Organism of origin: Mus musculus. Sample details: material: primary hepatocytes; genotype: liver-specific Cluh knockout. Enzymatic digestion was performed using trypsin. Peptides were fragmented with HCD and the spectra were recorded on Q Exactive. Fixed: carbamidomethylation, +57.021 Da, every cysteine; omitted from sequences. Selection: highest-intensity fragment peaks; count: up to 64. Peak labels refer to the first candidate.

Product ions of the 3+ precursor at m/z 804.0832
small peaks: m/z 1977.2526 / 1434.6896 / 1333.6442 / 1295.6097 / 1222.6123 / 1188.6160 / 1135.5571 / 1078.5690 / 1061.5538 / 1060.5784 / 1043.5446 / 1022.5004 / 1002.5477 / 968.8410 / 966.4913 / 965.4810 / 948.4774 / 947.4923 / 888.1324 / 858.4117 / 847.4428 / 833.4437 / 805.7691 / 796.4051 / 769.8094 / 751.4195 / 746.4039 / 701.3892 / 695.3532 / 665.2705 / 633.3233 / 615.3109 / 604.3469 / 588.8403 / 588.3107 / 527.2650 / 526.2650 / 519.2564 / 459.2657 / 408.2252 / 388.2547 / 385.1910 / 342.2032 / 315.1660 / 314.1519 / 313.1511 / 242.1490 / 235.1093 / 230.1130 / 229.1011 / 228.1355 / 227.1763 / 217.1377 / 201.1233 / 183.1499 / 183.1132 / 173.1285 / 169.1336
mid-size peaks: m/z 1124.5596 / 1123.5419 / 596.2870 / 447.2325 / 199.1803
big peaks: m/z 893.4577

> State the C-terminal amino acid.
Residue: lysine (K).

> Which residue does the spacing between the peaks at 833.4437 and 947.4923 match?
The difference is 114.0486, which corresponds to asparagine (N), residue mass 114.0429.

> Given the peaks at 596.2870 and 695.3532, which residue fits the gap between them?
Taking the difference yields 99.0662, in agreement with valine (V), residue mass 99.0684.

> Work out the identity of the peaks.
{"y3 +NFK": 408.23, "y5 +GM": 596.29, "y6 +V": 695.35, "y7 +T": 796.41, "y8 +P": 893.46, "y8++": 447.23, "y9 +Q(+0.98)": 1022.50, "y10 +T": 1123.54, "y11 +V": 1222.61, "b2 +LL": 227.18, "b3 +D": 342.20, "b6 +FGS": 633.32, "b7 +L": 746.40, "b8 +S": 833.44, "b9 +N": 947.49, "b10 +L": 1060.58, "y12-NH3": 1333.64, "b6-H2O": 615.31, "b10-NH3": 1043.54, "a2": 199.18, "internal SL-CO": 173.13, "internal SL-H2O": 183.11, "internal SL": 201.12, "internal NL": 228.14, "internal LQ": 242.15, "internal LSN": 315.17}

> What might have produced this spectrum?
- LLDFGSLSNLQVTQ(+0.98)PTVGMNFK (prob. 0.99)

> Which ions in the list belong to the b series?
b2, b3, b6, b7, b8, b9 and b10.

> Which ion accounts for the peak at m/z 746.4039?
At m/z 746.4039: b7, corresponding to the first 7 residues (LLDFGSL), charge 1+.

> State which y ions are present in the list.
y3, y5, y6, y7, y8, y9, y10 and y11.

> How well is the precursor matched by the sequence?
Expected m/z 804.0823; deviation +1.1 ppm.